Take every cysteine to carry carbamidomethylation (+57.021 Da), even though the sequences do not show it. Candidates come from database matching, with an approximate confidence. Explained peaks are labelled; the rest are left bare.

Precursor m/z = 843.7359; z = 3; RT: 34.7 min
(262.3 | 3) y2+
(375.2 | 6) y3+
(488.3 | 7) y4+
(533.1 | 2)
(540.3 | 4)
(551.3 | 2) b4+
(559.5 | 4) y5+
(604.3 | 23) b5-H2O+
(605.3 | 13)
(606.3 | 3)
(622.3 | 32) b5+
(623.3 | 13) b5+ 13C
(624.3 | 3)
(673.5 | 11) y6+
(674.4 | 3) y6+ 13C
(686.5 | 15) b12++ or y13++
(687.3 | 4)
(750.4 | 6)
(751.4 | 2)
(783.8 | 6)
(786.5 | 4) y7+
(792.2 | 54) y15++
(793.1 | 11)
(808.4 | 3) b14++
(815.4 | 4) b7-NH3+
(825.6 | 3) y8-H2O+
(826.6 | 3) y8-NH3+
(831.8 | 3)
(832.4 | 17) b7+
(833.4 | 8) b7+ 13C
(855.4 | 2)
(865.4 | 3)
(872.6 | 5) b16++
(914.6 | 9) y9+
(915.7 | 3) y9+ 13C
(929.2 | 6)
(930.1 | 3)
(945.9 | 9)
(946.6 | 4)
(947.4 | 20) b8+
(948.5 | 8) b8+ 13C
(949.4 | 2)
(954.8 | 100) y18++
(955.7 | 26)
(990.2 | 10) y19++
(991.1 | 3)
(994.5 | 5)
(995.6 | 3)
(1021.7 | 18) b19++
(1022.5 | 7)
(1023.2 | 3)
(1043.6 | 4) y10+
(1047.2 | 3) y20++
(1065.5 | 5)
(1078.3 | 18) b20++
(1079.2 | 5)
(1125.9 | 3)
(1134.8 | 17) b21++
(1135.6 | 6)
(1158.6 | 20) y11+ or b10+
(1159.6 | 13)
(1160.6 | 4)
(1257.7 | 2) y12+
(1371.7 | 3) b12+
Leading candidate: ECFNAPIDPNNVDEAGLNALIDK
Confidence: firm
Alternatives: -
Modifications: only the fixed ones
Chemical formula: C108H169N29O39S
Theoretical neutral mass: 2528.1853 Da
Bonds covered: 15 of 22
Protein: DUF6376 family protein (B2M23_13075, A0AAC9QUV8)
Position in protein: 114-136
Taxon: Eubacterium limosum
Precursor neutral mass: 2528.186 Da
Order taken from the database: E1-F3, P6-I7, P9-N11, A15-G16, D22-K23

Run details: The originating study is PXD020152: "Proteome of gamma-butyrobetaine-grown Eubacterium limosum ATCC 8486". The sample under study is from Eubacterium limosum. Sample conditions: strain: ATCC 8486; genome: CP019962.1; material: cells; treatment: gamma-butyrobetaine as growth substrate; dose: 50 mM; medium: defined anaerobic low salt medium. Protease used: trypsin. These spectra were measured on Orbitrap Fusion. Expect fragment mass errors of up to 0.5 m/z.